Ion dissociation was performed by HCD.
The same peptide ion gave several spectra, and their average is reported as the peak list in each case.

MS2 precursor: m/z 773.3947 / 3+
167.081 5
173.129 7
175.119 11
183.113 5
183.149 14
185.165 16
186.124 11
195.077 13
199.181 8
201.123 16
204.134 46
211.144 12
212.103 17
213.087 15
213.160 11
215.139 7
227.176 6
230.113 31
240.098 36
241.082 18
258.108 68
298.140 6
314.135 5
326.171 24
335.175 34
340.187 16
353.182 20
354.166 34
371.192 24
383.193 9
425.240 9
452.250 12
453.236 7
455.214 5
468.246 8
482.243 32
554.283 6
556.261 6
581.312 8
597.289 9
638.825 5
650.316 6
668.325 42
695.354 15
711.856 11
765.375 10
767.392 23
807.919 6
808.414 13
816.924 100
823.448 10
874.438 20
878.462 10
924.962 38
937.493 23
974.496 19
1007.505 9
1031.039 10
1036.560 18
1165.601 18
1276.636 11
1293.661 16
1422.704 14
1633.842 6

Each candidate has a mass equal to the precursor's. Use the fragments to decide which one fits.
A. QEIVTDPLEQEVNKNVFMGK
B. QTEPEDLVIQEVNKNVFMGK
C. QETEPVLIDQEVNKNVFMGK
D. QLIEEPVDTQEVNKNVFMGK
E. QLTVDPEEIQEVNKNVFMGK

A.

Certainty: 99%
Assigned peaks: y14(2+) = 816.924; b2 = 258.108; y2 = 204.134; b6-H2O = 668.325; y16(2+) = 924.962; b2-H2O = 240.098; y3 = 335.175; b3-NH3 = 354.166; y4 = 482.243; a2 = 230.113; int(DPL) = 326.171; b3 = 371.192; y8 = 937.493; parent-H2O(3+) = 767.392; y15(2+) = 874.438; b3-H2O = 353.182; y17(2+) = 974.496; y9 = 1036.560; b2-NH3 = 241.082; y10 = 1165.601; int(IV-CO) = 185.165; y11 = 1293.661; int(PLE) = 340.187; int(VT) = 201.123; int(DP) = 213.087; y6 = 695.354; int(PL-CO) = 183.149; y12 = 1422.704; y14-NH3(2+) = 808.414; int(PL) = 211.144; b4-H2O = 452.250; y12(2+) = 711.856; y2-H2O = 186.124; int(IV) = 213.160; y11-NH3 = 1276.636; b8-H2O = 878.462; y18(2+) = 1031.039; b7-H2O = 765.375; y7 = 823.448; b9-H2O = 1007.505; int(PLEQE) = 597.289; int(PLEQ) = 468.246; y5 = 581.312; b4-NH3 = 453.236; int(VT-CO) = 173.129; b5-NH3 = 554.283; y14-H2O(2+) = 807.919; y11-NH3(2+) = 638.825; int(VT-H2O) = 183.113; int(DPLE) = 455.214; int(TDP) = 314.135